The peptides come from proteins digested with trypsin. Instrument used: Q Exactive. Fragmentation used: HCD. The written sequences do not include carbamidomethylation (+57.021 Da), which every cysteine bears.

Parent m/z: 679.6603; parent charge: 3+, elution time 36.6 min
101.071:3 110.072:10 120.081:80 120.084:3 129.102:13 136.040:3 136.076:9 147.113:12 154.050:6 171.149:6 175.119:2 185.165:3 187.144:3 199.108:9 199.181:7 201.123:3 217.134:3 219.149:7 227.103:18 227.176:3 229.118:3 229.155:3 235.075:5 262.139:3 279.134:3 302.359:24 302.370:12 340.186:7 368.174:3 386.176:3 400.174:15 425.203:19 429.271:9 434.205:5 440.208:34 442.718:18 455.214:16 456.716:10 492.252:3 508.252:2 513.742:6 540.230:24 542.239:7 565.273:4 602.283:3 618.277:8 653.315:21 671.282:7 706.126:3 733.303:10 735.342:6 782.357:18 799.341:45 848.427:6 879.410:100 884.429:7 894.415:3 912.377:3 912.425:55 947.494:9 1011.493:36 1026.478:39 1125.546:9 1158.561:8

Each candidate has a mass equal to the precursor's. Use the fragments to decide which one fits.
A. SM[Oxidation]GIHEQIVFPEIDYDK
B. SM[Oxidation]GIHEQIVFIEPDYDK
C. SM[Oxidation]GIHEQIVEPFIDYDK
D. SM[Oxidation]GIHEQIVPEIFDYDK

The peptide is SM[Oxidation]GIHEQIVFPEIDYDK (A).

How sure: 99%
Marked peaks: imm. Q 101.071, imm. H 110.072, imm. F 120.081, y1-H2O 129.102, imm. Y 136.076, y1 147.113, internal-PE-CO 199.108, internal-ID-CO 201.123, internal-PE 227.103, internal-ID 229.118, b2 235.075, y2 262.139, internal-PEI 340.186, b7++ 400.174, y3 425.203, y7++ 440.208, internal-PEID 455.214, b8++ 456.716, internal-IHEQ 508.252, y8++ 513.742, y4 540.230, b5 542.239, internal-PEIDY 618.277, y5 653.315, b6 671.282, internal-PEIDYD 733.303, b7-CH4SO 735.342, y6 782.357, b7 799.341, b8-CH4SO 848.427, y7 879.410, a8 884.429, b8-H2O 894.415, b8 912.425, b9-CH4SO 947.494, b9 1011.493, y8 1026.478, y9 1125.546, b10 1158.561